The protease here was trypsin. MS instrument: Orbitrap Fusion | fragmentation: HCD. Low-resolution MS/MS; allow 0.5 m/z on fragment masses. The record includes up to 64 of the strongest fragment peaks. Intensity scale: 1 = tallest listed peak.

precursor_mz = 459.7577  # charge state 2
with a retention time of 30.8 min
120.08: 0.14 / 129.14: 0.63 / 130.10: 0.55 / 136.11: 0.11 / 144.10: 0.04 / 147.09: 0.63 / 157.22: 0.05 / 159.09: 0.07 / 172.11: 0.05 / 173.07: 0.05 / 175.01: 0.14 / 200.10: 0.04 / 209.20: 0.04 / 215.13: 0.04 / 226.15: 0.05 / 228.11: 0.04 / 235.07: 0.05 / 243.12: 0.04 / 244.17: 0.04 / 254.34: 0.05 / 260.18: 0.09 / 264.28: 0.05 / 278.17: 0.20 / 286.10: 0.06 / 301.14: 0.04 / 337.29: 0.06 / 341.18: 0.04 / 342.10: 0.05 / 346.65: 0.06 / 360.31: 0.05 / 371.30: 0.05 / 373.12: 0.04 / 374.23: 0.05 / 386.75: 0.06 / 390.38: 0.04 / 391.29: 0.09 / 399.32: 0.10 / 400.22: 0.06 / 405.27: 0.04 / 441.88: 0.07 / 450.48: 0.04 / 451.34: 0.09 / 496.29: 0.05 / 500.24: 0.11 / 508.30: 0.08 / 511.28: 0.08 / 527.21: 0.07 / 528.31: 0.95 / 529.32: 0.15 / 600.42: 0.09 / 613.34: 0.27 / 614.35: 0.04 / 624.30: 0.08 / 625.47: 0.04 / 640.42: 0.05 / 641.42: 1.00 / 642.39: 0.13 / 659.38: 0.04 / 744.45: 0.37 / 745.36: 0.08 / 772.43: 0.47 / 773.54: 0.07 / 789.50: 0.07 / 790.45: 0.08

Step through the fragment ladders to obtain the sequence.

For precursor m/z 459.7577 and charge 2+: neutral mass 917.501 Da.

y-ion series, C-terminus onward, starting at 19.018 (water plus a proton):
y1 147.09: +128.07 = K/Q
y2 278.17: +131.08 = M
y3 391.29: +113.12 = L/I
Beyond the last y ion, up to the whole peptide (MH+): 527.22 = a gap (residues unknown)

b ions in order from the N-terminus, measured from a proton (1.007):
b2 286.10: +285.09 = possibly E + R, or V + W (order not shown)
b3 399.32: +113.22 = L/I
b4 528.31: +128.99 = E
b5 641.42: +113.11 = L/I
b6 772.43: +131.01 = M
MH+ - H2O - last b ion: 128.07 = K/Q

The steps fix {285.09}LELM(K/Q), where a mass stands for residues that they leave open. L is written for L/I.

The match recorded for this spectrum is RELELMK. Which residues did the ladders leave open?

285.09: RE, 285.144 by calculation
Total: 917.500 Da calculated, 917.501 Da from the precursor.

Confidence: 98%
Matched peaks: 129.14: a1 or y1-H2O | 147.09: y1 | 260.18: y2-H2O | 278.17: y2 | 286.10: b2 | 371.30: a3 | 374.23: y3-NH3 | 391.29: y3 | 399.32: b3 | 511.28: b4-NH3 | 528.31: b4 | 529.32: b4 isotope | 624.30: b5-NH3 | 625.47: b5-NH3 isotope | 641.42: b5 | 642.39: b5 isotope | 744.45: a6 or y6-H2O | 772.43: b6 | 773.54: b6 isotope